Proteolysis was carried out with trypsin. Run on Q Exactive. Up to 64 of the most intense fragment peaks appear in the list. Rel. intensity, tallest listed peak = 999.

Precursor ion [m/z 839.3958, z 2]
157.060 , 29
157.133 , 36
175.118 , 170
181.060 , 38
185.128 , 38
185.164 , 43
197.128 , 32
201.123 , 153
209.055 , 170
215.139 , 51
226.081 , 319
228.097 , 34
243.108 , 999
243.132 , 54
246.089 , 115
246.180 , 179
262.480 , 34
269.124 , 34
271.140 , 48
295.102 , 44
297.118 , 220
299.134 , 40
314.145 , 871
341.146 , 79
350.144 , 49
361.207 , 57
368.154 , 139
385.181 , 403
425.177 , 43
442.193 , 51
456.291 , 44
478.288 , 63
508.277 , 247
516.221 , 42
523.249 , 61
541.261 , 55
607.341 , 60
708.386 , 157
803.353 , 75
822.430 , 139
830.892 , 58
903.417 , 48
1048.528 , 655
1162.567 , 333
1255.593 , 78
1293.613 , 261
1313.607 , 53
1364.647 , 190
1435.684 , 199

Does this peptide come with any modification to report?
Yes. On the peptide: oxidation on M5.

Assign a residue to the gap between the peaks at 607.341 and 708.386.
The gap amounts to 101.045; the matching residue is threonine (T) at residue mass 101.048.

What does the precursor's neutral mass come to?
Mass (neutral) 1676.777 Da, computed as (m/z − 1.00728) × 2.

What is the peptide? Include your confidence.
NQAPM(+15.99)NPSNTVFDVK 99%

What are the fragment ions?
int TV (201.123); b2-NH3 (226.081); b2 (243.108); y2 (246.180); b3-NH3 (297.118); int NPS (299.134); b3 (314.145); y3 (361.207); y4 (508.277); y5 (607.341); y6 (708.386); y7 (822.430); y12 (1364.647); y13 (1435.684)

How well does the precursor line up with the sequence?
The m/z should be 839.3987 in theory, so the error is -3.4 ppm.